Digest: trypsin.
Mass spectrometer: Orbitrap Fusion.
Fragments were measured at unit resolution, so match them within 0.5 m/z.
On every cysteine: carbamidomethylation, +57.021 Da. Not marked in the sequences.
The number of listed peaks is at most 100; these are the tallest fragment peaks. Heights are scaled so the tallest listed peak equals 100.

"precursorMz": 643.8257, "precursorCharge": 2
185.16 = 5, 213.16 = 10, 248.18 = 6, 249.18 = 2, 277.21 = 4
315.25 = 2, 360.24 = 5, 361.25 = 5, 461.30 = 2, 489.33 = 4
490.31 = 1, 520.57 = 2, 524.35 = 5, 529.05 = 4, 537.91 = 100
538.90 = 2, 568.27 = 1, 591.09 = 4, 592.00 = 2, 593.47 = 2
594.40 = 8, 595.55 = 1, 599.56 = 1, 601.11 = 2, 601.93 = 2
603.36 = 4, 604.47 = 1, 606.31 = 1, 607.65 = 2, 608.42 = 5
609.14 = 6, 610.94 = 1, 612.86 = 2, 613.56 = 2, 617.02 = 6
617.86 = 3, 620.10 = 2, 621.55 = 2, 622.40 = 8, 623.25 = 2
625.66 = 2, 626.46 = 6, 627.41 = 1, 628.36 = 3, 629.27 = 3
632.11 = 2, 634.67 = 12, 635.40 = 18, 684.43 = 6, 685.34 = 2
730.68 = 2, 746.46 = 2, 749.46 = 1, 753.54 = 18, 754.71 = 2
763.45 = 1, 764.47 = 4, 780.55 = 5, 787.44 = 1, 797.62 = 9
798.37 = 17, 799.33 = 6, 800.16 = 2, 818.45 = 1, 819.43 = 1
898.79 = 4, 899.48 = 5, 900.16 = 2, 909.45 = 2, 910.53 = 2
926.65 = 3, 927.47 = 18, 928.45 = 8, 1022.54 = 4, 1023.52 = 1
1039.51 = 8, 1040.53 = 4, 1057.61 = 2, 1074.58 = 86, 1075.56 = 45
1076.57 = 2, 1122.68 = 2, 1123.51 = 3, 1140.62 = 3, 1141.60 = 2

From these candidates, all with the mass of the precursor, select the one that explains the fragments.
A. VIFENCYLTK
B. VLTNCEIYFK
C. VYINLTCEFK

Answer: A (VIFENCYLTK). Counting the matched b and y ions gives 17 for A, 5 for B and 6 for C.

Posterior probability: 99%
Annotation: y2 248.18, y3 361.25, y4 524.35, y5 684.43, y6 798.37, y7 927.47, y8 1074.58, y8(2+) 537.91, y9(2+) 594.40, b2 213.16, b3 360.24, b4 489.33, b5 603.36, b8 1039.51, b9 1140.62, b8-17 1022.54, b9-18 1122.68, b9-17 1123.51, a2 185.16, prec-18(2+) 634.67, b4 M+1 490.31, b5 M+1 604.47, y5 M+1 685.34, y6 M+1 799.33, y7 M+1 928.45, b8-17 M+1 1023.52, b8 M+1 1040.53, y8 M+1 1075.56, b9 M+1 1141.60